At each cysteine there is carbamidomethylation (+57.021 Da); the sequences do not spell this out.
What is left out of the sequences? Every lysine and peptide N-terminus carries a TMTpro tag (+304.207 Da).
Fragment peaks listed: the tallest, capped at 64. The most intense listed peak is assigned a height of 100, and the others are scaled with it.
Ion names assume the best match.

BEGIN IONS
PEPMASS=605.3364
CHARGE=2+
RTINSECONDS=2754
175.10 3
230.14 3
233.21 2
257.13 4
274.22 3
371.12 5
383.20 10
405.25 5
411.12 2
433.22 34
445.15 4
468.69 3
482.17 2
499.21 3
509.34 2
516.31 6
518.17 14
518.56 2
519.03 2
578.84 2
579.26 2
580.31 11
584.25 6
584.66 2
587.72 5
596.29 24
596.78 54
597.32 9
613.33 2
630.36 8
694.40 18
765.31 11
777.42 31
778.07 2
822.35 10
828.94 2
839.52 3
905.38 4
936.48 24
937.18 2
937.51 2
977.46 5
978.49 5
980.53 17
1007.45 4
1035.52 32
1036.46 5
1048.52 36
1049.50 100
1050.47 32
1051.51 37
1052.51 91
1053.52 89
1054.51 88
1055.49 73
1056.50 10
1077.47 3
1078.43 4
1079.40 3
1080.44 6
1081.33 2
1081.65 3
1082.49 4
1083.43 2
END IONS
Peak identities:
y1 +R	175.10
y2 +V	274.22
y4 +GN	445.15
y5 +A	516.31
y6 +N	630.36
y7 +F	777.42
b1 +Q	433.22
b2 +F	580.31
b3 +N	694.40
b4 +A	765.31
b5 +G	822.35
b6 +N	936.48
b7 +V	1035.52
y2-NH3	257.13
y3-NH3	371.12
y5-NH3	499.21
y6-NH3	613.33
a1	405.25
p-H2O++	596.78
b7 M+1	1036.46
Sequence: QFNAGNVR
Assignment confidence: firm
Alternatives: none found
Mods: only the fixed ones | Formula: C46[13C]7H85N15[15N]2O15 | Theoretical neutral mass: 1208.6587 Da | Error: -0.3 ppm | Matched intensity: 27% | Backbone bonds with an ion: 7 of 7 | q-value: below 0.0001 | Protein's organism: Streptomyces formicae

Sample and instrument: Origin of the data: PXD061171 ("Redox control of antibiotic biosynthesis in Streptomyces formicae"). Taxon: Streptomyces formicae. Biomass from SFM agar (5 days, cellophane) lysed in SDS, chloroform/methanol precipitation, trypsin digestion in SDC, TMT16plex labelling, pooled, high-pH reversed-phase fractionation, LC-MS/MS on Orbitrap Eclipse. The sample: material: whole-cell biomass; medium: SFM agar; time: 5 days growth. The protease here was trypsin. Instrument used: Orbitrap Eclipse. Fragmentation used: CID. Fragment masses are of low resolution, good to about 0.5 m/z.